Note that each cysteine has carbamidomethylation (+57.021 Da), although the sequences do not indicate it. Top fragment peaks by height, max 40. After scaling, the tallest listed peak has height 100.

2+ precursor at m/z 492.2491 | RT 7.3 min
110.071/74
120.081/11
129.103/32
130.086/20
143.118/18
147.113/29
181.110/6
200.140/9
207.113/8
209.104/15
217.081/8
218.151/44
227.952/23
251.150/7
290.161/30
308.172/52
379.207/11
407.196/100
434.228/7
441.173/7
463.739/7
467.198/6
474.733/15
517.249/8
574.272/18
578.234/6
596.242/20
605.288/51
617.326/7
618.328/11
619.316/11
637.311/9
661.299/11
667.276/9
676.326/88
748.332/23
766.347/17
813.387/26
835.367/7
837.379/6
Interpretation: GLHAGNSEAK
How sure: high
Chemical formula: C40H66N14O15
Calculated mass: 982.4832 Da
Matched intensity: 80%
Protein match: Pyrroline-5-carboxylate reductase 3 (Pycr3, G5AWF2)
Location: 141-150
Species: Heterocephalus glaber
Observed mass: 982.484 Da
Residues the ladder does not order: G5-N6
Peak assignments:
110.071,imm(H)
129.103,y(1)-H2O
130.086,y(1)-NH3
143.118,a(2)
147.113,y(1)
181.110,HA-CO internal
200.140,y(2)-H2O
209.104,HA internal
217.081,SE internal
218.151,y(2)
251.150,LH internal
290.161,b(3)-H2O
308.172,b(3)
379.207,b(4)
407.196,y(8)²⁺
434.228,y(4)
463.739,y(9)²⁺
605.288,y(6)
637.311,b(7)
676.326,y(7)
748.332,b(8)-H2O
766.347,b(8)
813.387,y(8)
837.379,b(9)
Likely also present: FSSSGGGGGGGR/2 at m/z 491.72, with y(7) 517.249, y(8) 574.272, y(9) 661.299, y(11) 835.367

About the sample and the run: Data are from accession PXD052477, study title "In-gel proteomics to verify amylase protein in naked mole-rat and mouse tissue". Species listed for the study: Mus musculus and Heterocephalus glaber. Sample conditions: extract: in-gel tryptic digest. The digestion used trypsin. Recorded with HCD fragmentation (instrument: Orbitrap Exploris 480).